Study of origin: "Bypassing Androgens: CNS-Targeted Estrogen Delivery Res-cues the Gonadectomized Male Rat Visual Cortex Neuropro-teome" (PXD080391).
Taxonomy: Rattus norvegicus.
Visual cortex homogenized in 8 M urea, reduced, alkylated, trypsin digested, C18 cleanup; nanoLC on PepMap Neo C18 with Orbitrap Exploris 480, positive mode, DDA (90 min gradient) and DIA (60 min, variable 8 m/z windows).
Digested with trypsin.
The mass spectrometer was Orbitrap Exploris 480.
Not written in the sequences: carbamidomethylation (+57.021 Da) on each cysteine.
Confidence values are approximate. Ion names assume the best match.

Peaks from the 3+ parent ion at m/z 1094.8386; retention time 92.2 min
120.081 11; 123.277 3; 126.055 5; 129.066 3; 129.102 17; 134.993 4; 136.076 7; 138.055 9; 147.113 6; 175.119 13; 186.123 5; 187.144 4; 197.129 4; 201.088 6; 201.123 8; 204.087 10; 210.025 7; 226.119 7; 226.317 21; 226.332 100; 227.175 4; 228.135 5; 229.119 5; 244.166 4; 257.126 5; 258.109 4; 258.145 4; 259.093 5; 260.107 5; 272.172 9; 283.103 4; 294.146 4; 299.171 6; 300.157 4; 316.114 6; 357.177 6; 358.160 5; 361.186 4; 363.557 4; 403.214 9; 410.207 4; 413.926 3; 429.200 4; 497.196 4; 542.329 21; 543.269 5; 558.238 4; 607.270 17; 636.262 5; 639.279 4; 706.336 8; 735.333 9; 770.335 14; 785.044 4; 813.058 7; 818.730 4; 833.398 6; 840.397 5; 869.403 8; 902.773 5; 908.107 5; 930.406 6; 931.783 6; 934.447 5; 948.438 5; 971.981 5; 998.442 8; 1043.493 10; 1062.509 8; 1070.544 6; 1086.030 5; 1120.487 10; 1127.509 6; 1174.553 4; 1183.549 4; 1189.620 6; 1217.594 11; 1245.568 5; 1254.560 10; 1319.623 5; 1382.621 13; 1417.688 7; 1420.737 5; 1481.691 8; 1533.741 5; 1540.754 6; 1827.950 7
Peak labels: y1 = 175.119 | y2 = 272.172 | y3 = 403.214 | y5 = 607.270 | y6 = 770.335 | y7 = 869.403 | y8 = 998.442 | y10 = 1254.560 | y11 = 1382.621 | y12 = 1481.691 | b3 = 300.157 | b9 = 930.406 | b10 = 1043.493 | b12 = 1245.568 | y5-CH4SO = 543.269 | y6-CH4SO = 706.336 | y8-CH4SO = 934.447 | y9-CH4SO = 1062.509 | y12-CH4SO = 1417.688 | internal VQA = 299.171 | internal AED = 316.114 | internal EVQ = 357.177 | internal EDL = 358.160 | internal AEDL = 429.200 | immonium Y = 136.076
Shortlist:
1. VAEDLESEGLMAEEVQAVQQQEVYGM(ox)MPR - 0.95
Mods: oxidation on M26; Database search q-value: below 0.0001; Observed mass: 3281.494 Da